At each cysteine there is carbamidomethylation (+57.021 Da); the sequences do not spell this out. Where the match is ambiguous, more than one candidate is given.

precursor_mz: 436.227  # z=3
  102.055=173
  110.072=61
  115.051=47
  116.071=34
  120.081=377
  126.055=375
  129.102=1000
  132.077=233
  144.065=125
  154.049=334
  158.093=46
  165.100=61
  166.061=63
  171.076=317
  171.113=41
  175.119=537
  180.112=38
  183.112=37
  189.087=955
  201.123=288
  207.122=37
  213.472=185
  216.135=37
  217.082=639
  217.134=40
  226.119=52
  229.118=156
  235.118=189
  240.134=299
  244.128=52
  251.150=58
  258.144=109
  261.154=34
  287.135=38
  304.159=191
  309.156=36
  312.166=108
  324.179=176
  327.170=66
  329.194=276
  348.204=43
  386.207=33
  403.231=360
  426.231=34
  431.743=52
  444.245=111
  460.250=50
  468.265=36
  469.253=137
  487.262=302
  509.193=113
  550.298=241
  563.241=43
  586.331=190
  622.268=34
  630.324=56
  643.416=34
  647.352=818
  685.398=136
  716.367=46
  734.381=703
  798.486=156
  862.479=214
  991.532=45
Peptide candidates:
1. SEVEKSPFVER - almost certain, 99%
Elemental formula: C57H91N15O20; Monoisotopic mass: 1305.6565 Da; Share of listed intensity explained: 58%; Backbone bonds with an ion: 8 of 10; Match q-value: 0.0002; Source protein: Histidine kinase/HSP90-like ATPase domain-containing protein (DPMN_005153, A0A9D4MS56); Position in protein: 547-557; Precursor neutral mass: 1305.659 Da; Residues the ladder does not order: S1-E2, V3-E4
Annotation: {"102.055": "immonium E", "120.081": "immonium F", "158.093": "y1-NH3", "175.119": "y1", "189.087": "a2", "201.123": "EV-CO internal", "216.135": "KS internal", "217.082": "b2", "229.118": "EV internal", "240.134": "EK-H2O internal", "258.144": "EK internal", "287.135": "y2-NH3", "304.159": "y2", "324.179": "y5(2+)", "386.207": "y3-NH3", "403.231": "y3", "431.743": "y7(2+)", "444.245": "VEKS internal", "487.262": "y8-H2O(2+)", "550.298": "y4", "630.324": "y5-NH3", "647.352": "y5", "716.367": "y6-H2O", "734.381": "y6", "862.479": "y7"}
Further peaks fit a co-eluting peptide: NCPHIVVGTPGR (3+), giving y3 329.194, b4 509.193, y6 586.331, y7 685.398, y8 798.486

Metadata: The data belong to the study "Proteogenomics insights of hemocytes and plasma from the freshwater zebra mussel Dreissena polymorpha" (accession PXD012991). The analysed material came from Dreissena polymorpha. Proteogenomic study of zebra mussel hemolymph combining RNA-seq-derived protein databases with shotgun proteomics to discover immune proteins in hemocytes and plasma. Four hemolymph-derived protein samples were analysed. Protease used: trypsin. Instrument | Q Exactive.